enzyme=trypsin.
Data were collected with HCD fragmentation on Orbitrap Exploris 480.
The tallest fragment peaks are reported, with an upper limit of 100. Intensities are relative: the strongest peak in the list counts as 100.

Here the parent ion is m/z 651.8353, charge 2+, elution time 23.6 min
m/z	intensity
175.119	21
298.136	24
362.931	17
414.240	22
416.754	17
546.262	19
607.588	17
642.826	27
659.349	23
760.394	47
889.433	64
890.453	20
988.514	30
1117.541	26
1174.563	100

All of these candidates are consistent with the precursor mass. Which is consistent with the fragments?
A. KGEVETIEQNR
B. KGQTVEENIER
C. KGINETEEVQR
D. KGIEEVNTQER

It is A, KGEVETIEQNR.

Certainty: firm, 99%
Annotated peaks: y1 = 175.119 | b3-NH3 = 298.136 | b4 = 414.240 | y4 = 546.262 | p-H2O++ = 642.826 | y5 = 659.349 | y6 = 760.394 | y7 = 889.433 | y8 = 988.514 | y9 = 1117.541 | y10 = 1174.563